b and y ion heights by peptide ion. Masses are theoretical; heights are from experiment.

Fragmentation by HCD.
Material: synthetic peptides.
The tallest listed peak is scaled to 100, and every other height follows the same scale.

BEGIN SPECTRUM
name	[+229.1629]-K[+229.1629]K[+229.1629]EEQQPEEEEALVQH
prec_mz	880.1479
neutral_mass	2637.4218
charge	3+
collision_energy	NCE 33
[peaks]
156.0768, 100% y1;
284.1353, 18% y2;
383.2037, 12% y3;
472.8466, 2% b2(2+);
496.2878, 4% y4;
537.3679, 5% b3(2+);
567.3250, 3% y5;
587.4281, 3% b1;
601.8892, 8% b4(2+);
665.9185, 9% b5(2+);
729.9478, 32% b6(2+);
778.4742, 1% b7(2+);
842.9955, 9% b8(2+);
907.5168, 10% b9(2+);
972.0381, 12% b10(2+);
1036.5593, 25% b11(2+);
1072.0779, 41% b12(2+);
1128.6200, 23% b13(2+);
1178.1542, 10% b14(2+);
1180.5481, 1% y10;
1202.7712, 1% b4;
1242.1835, 9% b15(2+);
1330.8297, 2% b5;
1458.8883, 4% b6
END SPECTRUM

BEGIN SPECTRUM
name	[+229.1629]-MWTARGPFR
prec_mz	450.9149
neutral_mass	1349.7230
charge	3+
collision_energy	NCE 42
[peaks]
175.1190, 100% y1;
210.1237, 7% y3(2+);
322.1874, 13% y2;
352.2036, 6% y6(2+);
361.2107, 71% b1;
402.7274, 5% y7(2+);
419.2401, 21% y3;
438.2416, 25% b5(2+);
466.7523, 30% b6(2+);
476.2616, 70% y4;
495.7670, 15% y8(2+);
515.2787, 5% b7(2+);
547.2900, 38% b2;
588.8129, 5% b8(2+);
648.3377, 26% b3;
719.3748, 6% b4
END SPECTRUM

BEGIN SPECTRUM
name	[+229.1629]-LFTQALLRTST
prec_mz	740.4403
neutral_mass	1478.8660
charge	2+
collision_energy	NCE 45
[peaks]
120.0655, 6% y1;
207.0975, 8% y2;
343.2543, 100% b1;
464.2463, 12% y4;
490.3227, 50% b2;
577.3304, 9% y5;
586.8713, 6% b8(2+);
591.3704, 38% b3;
690.4145, 13% y6;
719.4290, 81% b4;
761.4516, 10% y7;
790.4661, 87% b5;
889.5101, 11% y8;
903.5501, 24% b6;
990.5579, 10% y9;
1016.6342, 8% b7;
1137.6262, 12% y10
END SPECTRUM

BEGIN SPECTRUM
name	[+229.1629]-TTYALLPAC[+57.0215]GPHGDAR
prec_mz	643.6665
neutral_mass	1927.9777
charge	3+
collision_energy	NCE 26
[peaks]
175.1190, 11% y1;
246.1561, 50% y2;
326.6617, 5% y6(2+);
331.2179, 1% b1;
355.1725, 5% y7(2+);
418.2045, 6% y4;
432.2656, 1% b2;
435.1878, 9% y8(2+);
470.7063, 3% y9(2+);
519.2327, 100% y10(2+);
555.2634, 2% y5;
575.7747, 13% y11(2+);
595.3289, 6% b3;
652.3162, 10% y6;
666.3660, 49% b4;
709.3376, 19% y7;
756.3975, 5% b12(2+);
779.4501, 98% b5;
842.4218, 48% b14(2+);
869.3683, 15% y8;
877.9403, 2% b15(2+);
892.5341, 63% b6;
940.4054, 9% y9;
1037.4581, 79% y10;
1060.6240, 3% b8;
1150.5422, 2% y11;
1220.6547, 2% b9;
1277.6761, 2% b10
END SPECTRUM

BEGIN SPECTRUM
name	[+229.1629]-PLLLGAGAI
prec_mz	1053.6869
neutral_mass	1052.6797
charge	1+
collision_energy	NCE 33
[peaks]
440.3070, 72% b2;
553.3911, 100% b3;
666.4752, 49% b4;
723.4966, 28% b5;
794.5338, 23% b6;
851.5552, 13% b7;
922.5923, 14% b8
END SPECTRUM

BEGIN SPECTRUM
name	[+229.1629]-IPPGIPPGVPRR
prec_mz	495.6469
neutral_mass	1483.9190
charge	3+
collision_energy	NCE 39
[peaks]
175.1190, 35% y1;
214.6400, 4% y3(2+);
264.1743, 1% y4(2+);
292.6850, 2% y5(2+);
341.2114, 70% y6(2+);
343.2543, 100% b1;
389.7378, 97% y7(2+);
428.2728, 14% y3;
440.3070, 8% b2;
446.2798, 1% y8(2+);
523.3169, 8% y10(2+);
527.3412, 1% y4;
571.8433, 16% y11(2+);
584.3627, 8% y5;
594.3813, 64% b4;
681.4155, 36% y6;
707.4653, 22% b5;
778.4683, 22% y7;
948.5737, 1% y9;
1045.6265, 1% y10
END SPECTRUM

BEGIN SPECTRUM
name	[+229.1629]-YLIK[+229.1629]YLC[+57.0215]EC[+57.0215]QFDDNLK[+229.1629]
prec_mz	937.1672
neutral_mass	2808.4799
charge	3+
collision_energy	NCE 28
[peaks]
376.2757, 67% y1;
393.2336, 17% b1;
488.8334, 25% b4(2+);
489.3598, 25% y2;
506.3176, 17% b2;
570.3651, 42% b5(2+);
603.4027, 67% y3;
619.4017, 17% b3;
626.9071, 67% b6(2+);
706.9224, 33% b7(2+);
718.4297, 58% y4;
771.4437, 58% b8(2+);
833.4566, 42% y5;
851.4590, 42% b9(2+);
915.4883, 100% b10(2+);
976.6595, 8% b4;
980.5250, 33% y6;
989.0226, 33% b11(2+);
1046.5360, 67% b12(2+);
1096.0500, 25% y13(2+);
1104.0494, 42% b13(2+);
1152.5920, 17% y14(2+);
1161.0709, 17% b14(2+);
1209.1340, 17% y15(2+);
1268.6143, 8% y8;
1557.6875, 8% y10
END SPECTRUM

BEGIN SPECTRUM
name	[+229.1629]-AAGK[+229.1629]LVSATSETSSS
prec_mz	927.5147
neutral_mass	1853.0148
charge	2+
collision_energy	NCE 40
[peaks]
106.0499, 4% y1;
193.0819, 26% y2;
280.1139, 6% y3;
301.2073, 59% b1;
372.2444, 31% b2;
381.1616, 3% y4;
429.2659, 12% b3;
543.3578, 100% b7(2+);
578.8763, 74% b8(2+);
629.4002, 91% b9(2+);
672.9162, 53% b10(2+);
737.4375, 69% b11(2+);
786.5238, 32% b4;
787.9614, 20% b12(2+);
831.4774, 6% b13(2+);
874.9933, 1% b14(2+);
899.6078, 22% b5;
998.6763, 18% b6;
1085.7083, 11% b7;
1156.7454, 6% b8;
1257.7931, 3% b9;
1344.8251, 1% b10
END SPECTRUM